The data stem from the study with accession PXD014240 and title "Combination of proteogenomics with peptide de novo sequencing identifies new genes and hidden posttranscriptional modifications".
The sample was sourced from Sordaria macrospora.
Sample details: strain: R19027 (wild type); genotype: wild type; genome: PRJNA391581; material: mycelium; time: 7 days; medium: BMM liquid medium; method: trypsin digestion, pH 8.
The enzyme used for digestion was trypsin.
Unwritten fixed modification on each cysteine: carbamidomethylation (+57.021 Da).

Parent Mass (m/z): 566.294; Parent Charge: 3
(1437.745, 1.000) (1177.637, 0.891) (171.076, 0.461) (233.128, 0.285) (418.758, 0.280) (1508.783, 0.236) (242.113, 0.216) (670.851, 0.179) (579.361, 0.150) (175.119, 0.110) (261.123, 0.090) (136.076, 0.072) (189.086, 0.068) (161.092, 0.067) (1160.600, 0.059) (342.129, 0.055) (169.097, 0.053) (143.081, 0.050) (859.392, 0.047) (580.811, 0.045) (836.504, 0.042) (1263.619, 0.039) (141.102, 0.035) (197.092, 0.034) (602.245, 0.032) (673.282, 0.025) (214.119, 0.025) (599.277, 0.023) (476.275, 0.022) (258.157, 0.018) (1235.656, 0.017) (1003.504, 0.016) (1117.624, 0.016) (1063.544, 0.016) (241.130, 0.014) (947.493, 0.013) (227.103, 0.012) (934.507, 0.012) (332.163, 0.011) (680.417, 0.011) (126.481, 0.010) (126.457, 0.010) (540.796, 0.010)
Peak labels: 175.119 is y1 | 579.361 is y5 | 836.504 is y7 | 418.758 is y7(2+) | 476.275 is y8(2+) | 540.796 is y9(2+) | 1177.637 is y10 | 670.851 is y11(2+) | 1437.745 is y12 | 1508.783 is y13 | 189.086 is b2 | 934.507 is y8-NH3 | 1063.544 is y9-NH3 | 1160.600 is y10-NH3 | 580.811 is y10-NH3(2+) | 171.076 is b2-H2O | 242.113 is b3-H2O | 599.277 is b6-H2O | 161.092 is a2 | 141.102 is int AP-CO | 169.097 is int AP | 227.103 is int PE | 233.128 is int PY-CO | 258.157 is int TR | 261.123 is int PY | 342.129 is int PED | 602.245 is int PYPED | 136.076 is imm Y
Suggested sequence: STAPYPEDTRPPPLR (99%)
Elemental formula: C75H117N21O24 | Monoisotopic mass: 1695.8580 Da | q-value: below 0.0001 | From protein: SKT5 protein (SMACR_03533, A0A8S9A2K7) | Protein positions: 567-581 | Species: Sordaria macrospora | Measured neutral mass: 1695.860 Da | Order not fixed by the main ion series: S1-T2, T9-R10, P11-L14